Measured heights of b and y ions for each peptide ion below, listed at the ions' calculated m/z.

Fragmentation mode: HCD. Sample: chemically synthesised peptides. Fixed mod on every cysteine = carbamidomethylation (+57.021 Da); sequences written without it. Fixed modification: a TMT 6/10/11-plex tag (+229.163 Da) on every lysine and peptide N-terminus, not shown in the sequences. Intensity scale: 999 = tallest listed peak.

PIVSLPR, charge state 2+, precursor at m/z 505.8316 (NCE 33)
1) 175.119 (736) <y1>
2) 272.172 (368) <y2>
3) 327.223 (35) <b1>
4) 385.256 (123) <y3>
5) 440.307 (456) <b2>
6) 472.288 (245) <y4>
7) 539.375 (456) <b3>
8) 571.356 (315) <y5>
9) 626.407 (999) <b4>
10) 684.440 (210) <y6>
11) 739.492 (929) <b5>

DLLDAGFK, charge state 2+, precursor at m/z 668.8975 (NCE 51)
1) 345.197 (999) <b1>
2) 376.276 (90) <y1>
3) 458.281 (200) <b2>
4) 523.344 (30) <y2>
5) 571.365 (70) <b3>
6) 580.366 (30) <y3>
7) 651.403 (40) <y4>
8) 686.392 (200) <b4>
9) 757.429 (20) <b5>
10) 766.430 (10) <y5>
11) 814.451 (10) <b6>

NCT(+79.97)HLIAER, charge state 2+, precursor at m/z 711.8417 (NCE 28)
1) 175.119 (579) <y1>
2) 304.162 (110) <y2>
3) 344.213 (130) <b1>
4) 375.199 (390) <y3>
5) 468.204 (80) <b5(2+)>
6) 488.283 (300) <y4>
7) 504.244 (110) <b2>
8) 524.746 (80) <b6(2+)>
9) 560.265 (70) <b7(2+)>
10) 601.367 (250) <y5>
11) 624.786 (90) <b8(2+)>
12) 685.258 (100) <b3>
13) 738.426 (999) <y6>
14) 822.317 (60) <b4>
15) 935.401 (140) <b5>
16) 1048.485 (160) <b6>
17) 1248.565 (190) <b8>

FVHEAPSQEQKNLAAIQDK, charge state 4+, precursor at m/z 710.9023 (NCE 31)
1) 307.187 (214) <b3(2+)>
2) 310.184 (95) <y3(2+)>
3) 366.726 (95) <y4(2+)>
4) 371.708 (571) <b4(2+)>
5) 376.276 (380) <y1>
6) 407.226 (714) <b5(2+)>
7) 455.753 (95) <b6(2+)>
8) 476.307 (143) <b2>
9) 491.303 (547) <y2>
10) 499.269 (95) <b7(2+)>
11) 563.298 (71) <b8(2+)>
12) 580.654 (166) <b11(3+)>
13) 613.366 (214) <b3>
14) 618.669 (428) <b12(3+)>
15) 619.361 (999) <y3>
16) 627.819 (143) <b9(2+)>
17) 656.363 (547) <b13(3+)>
18) 676.721 (238) <y14(3+)>
19) 680.042 (571) <b14(3+)>
20) 691.849 (71) <b10(2+)>
21) 700.400 (71) <y15(3+)>
22) 703.721 (642) <b15(3+)>
23) 729.956 (95) <y9(2+)>
24) 732.445 (380) <y4>
25) 741.416 (95) <b16(3+)>
26) 742.409 (309) <b4>
27) 743.414 (119) <y16(3+)>
28) 784.102 (24) <b17(3+)>
29) 793.985 (143) <y10(2+)>
30) 803.482 (452) <y5>
31) 813.446 (690) <b5>
32) 858.506 (166) <y11(2+)>
33) 870.478 (48) <b11(2+)>
34) 874.520 (262) <y6>
35) 922.536 (71) <y12(2+)>
36) 927.499 (95) <b12(2+)>
37) 966.052 (166) <y13(2+)>
38) 984.041 (71) <b13(2+)>
39) 987.604 (48) <y7>
40) 997.530 (24) <b7>
41) 1014.578 (619) <y14(2+)>
42) 1019.560 (166) <b14(2+)>
43) 1050.097 (95) <y15(2+)>
44) 1055.078 (262) <b15(2+)>
45) 1101.646 (48) <y8>
46) 1111.620 (95) <b16(2+)>

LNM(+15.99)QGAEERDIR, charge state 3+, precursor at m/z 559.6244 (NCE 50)
1) 175.119 (879) <y1>
2) 280.169 (100) <y4(2+)>
3) 288.203 (999) <y2>
4) 343.254 (470) <b1>
5) 344.690 (120) <y5(2+)>
6) 403.230 (210) <y3>
7) 444.730 (20) <y7(2+)>
8) 457.297 (689) <b2>
9) 473.241 (30) <y8(2+)>
10) 537.270 (10) <y9(2+)>
11) 559.331 (20) <y4>
12) 604.333 (10) <b3>
13) 688.374 (20) <y5>
14) 945.475 (10) <y8>

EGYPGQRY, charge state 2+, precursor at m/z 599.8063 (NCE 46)
1) 182.081 (90) <y1>
2) 338.182 (80) <y2>
3) 359.213 (300) <b1>
4) 416.234 (709) <b2>
5) 466.241 (20) <y3>
6) 523.262 (30) <y4>
7) 579.298 (999) <b3>
8) 620.315 (170) <y5>
9) 676.350 (50) <b4>
10) 733.372 (190) <b5>
11) 783.378 (20) <y6>
12) 840.400 (170) <y7>

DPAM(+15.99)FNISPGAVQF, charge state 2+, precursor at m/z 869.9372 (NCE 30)
1) 166.086 (30) <y1>
2) 294.145 (270) <y2>
3) 345.197 (140) <b1>
4) 393.213 (100) <y3>
5) 513.287 (60) <b3>
6) 618.325 (779) <y6>
7) 660.322 (170) <b4>
8) 705.357 (210) <y7>
9) 807.391 (90) <b5>
10) 921.434 (270) <b6>
11) 1034.518 (500) <b7>
12) 1121.550 (999) <b8>
13) 1275.624 (40) <b10>
14) 1346.661 (150) <b11>
15) 1445.730 (190) <b12>